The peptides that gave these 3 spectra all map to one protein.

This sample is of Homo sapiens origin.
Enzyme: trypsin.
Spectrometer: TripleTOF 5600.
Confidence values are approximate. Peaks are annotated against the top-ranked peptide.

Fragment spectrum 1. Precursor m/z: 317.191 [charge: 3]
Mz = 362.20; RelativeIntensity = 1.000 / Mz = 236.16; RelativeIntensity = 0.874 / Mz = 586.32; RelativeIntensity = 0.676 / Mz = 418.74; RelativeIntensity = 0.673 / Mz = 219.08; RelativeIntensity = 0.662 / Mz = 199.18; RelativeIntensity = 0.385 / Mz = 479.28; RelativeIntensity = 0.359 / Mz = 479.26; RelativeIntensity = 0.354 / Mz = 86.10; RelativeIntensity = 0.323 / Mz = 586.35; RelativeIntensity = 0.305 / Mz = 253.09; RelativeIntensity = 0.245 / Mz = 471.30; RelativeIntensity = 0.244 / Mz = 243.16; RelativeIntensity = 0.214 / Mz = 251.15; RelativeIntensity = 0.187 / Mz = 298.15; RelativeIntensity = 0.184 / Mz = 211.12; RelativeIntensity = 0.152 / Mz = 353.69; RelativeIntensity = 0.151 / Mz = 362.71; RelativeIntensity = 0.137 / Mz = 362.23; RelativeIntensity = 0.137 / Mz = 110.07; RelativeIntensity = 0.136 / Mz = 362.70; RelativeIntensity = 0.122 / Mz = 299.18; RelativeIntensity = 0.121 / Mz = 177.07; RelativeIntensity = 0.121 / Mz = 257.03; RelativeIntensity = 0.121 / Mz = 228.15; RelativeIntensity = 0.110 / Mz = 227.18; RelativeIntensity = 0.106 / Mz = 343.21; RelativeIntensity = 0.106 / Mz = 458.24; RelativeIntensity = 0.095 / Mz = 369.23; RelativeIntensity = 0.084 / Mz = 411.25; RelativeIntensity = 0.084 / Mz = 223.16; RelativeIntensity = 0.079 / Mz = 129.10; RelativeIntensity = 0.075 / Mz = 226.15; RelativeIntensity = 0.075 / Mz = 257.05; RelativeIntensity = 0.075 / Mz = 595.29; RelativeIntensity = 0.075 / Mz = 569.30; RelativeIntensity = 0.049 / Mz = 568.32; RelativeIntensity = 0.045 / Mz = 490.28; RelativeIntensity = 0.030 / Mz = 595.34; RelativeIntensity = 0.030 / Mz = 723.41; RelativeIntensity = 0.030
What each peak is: 86.10 immonium L/I, 110.07 immonium H, 129.10 y1-H2O, 199.18 a2, 223.16 int. LH-CO, 226.15 y2-H2O, 227.18 b2, 236.16 y4^2, 251.15 int. LH, 253.09 int. HD, 353.69 y6-NH3^2, 362.20 y6^2, 418.74 y7^2, 471.30 y4, 479.26 b4, 568.32 y5-H2O, 569.30 y5-NH3, 586.32 y5
Plausible peptides:
  LLHDARPK [almost certain]

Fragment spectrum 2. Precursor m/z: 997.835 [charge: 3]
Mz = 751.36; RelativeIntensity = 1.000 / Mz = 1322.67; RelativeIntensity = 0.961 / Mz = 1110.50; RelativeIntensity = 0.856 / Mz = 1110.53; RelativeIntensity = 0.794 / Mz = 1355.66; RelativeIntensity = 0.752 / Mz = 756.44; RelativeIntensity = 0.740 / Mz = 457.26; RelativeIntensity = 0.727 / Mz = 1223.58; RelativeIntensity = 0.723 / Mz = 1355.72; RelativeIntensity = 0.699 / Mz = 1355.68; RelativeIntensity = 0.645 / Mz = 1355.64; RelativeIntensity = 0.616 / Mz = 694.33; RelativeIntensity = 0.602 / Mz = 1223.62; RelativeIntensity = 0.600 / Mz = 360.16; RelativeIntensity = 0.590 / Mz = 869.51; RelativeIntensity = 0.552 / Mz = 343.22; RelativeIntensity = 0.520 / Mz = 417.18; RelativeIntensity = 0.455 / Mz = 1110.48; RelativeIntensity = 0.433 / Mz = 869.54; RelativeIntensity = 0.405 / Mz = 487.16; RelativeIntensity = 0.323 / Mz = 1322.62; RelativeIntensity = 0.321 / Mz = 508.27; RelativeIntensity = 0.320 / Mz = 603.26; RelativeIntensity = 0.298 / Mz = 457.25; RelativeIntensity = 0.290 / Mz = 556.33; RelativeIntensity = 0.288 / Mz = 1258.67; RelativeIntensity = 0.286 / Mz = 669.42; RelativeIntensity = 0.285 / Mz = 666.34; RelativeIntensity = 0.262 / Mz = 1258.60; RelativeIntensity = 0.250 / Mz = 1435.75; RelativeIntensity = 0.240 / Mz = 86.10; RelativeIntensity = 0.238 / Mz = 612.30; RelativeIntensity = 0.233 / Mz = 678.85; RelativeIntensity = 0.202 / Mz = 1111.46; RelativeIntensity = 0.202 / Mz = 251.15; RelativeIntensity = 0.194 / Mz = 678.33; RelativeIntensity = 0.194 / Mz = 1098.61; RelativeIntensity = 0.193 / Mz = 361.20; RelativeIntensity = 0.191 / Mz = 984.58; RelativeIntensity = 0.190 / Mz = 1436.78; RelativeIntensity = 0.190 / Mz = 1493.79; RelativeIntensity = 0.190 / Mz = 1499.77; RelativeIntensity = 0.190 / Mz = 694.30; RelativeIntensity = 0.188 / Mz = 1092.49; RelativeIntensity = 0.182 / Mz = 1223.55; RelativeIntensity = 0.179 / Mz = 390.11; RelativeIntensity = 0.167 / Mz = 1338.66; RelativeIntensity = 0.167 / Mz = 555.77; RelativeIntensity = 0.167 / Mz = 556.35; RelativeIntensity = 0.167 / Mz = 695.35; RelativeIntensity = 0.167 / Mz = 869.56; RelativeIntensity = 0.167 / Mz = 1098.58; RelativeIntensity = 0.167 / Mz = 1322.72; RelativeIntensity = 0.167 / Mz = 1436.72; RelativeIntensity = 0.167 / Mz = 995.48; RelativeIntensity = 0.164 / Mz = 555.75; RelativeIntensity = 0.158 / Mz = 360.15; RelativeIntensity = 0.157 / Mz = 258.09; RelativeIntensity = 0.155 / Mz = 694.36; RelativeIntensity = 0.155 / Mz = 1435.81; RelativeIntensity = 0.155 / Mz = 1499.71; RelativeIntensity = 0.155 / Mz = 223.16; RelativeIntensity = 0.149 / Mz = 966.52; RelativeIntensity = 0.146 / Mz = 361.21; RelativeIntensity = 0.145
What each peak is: 86.10 immonium L/I, 251.15 b2, 258.09 int. PC[Carbamidomethyl], 343.22 y3, 361.20 b3-H2O, 390.11 int. C[Carbamidomethyl]ND, 457.25 y4, 487.16 int. PC[Carbamidomethyl]ND, 555.75 b9^2, 612.30 b10^2, 678.33 y12^2, 694.33 b5, 751.36 b6, 756.44 y7, 869.51 y8, 966.52 y9-H2O, 995.48 b8, 1092.49 b9-H2O, 1098.58 y10, 1110.50 b9, 1223.58 b10, 1258.60 y11, 1322.67 b11, 1338.66 y12-NH3, 1355.68 y12, 1435.75 b12, 1499.71 y14
Plausible peptides:
  HIQEWGPFDLVIGGSPC[Carbamidomethyl]NDLSIVNPAR [almost certain]

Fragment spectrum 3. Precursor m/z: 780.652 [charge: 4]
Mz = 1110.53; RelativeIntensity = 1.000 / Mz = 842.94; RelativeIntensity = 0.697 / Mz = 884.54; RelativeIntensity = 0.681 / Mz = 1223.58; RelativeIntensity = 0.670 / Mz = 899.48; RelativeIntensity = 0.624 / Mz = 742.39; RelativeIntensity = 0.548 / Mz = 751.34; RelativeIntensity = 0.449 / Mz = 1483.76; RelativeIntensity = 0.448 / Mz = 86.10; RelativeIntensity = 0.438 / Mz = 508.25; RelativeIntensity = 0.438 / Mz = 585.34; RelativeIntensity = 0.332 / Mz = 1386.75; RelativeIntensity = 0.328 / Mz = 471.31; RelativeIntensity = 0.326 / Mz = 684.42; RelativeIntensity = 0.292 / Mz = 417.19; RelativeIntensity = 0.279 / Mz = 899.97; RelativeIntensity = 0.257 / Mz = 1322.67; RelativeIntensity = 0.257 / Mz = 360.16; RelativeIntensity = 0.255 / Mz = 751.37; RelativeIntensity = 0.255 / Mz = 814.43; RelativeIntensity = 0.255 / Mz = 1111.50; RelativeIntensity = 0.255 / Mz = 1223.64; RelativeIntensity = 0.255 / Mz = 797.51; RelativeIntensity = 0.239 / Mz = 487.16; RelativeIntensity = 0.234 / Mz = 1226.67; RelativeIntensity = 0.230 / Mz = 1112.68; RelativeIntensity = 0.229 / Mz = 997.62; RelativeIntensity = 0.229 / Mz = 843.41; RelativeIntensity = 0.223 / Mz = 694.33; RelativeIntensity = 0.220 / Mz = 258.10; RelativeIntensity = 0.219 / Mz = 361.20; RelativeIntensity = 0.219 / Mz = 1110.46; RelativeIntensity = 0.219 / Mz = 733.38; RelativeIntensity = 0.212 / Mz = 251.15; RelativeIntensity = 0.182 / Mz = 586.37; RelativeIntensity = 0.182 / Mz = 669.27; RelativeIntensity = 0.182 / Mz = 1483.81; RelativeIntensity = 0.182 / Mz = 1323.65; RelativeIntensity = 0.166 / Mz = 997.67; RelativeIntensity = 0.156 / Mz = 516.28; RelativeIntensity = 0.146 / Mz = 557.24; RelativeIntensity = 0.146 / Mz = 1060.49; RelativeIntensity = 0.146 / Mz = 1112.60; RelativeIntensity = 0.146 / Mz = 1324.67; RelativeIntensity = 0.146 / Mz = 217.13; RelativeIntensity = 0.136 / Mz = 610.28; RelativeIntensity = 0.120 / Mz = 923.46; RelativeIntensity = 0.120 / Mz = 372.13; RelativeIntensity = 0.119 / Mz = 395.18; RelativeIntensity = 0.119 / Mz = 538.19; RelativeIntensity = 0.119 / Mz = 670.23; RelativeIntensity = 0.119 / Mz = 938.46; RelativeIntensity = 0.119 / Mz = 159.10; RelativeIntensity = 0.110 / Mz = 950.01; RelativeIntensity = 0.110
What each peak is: 86.10 immonium L/I, 251.15 b2, 360.16 int. PFD, 361.20 b3-H2O, 372.13 int. PC[Carbamidomethyl]N, 487.16 int. PC[Carbamidomethyl]ND, 508.25 b4, 585.34 y5, 684.42 y6, 694.33 b5, 733.38 y13-H2O^2, 742.39 y13^2, 797.51 y7, 814.43 y15^2, 842.94 y16^2, 884.54 y8, 899.48 y17^2, 938.46 b17-H2O^2, 997.62 y9, 1223.58 b10, 1226.67 y11, 1322.67 b11, 1483.76 y13
Plausible peptides:
  HIQEWGPFDLVIGGSPC[Carbamidomethyl]NDLSIVNPARK [almost certain]

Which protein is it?
DNA (cytosine-5)-methyltransferase 3A (DNMT3A, Q9Y6K1).

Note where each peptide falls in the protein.
HIQEWGPFDLVIGGSPCNDLSIVNPAR (694-720), HIQEWGPFDLVIGGSPCNDLSIVNPARK (694-721), LLHDARPK (737-744).

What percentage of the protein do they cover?
36 of the 912 residues, or 4%.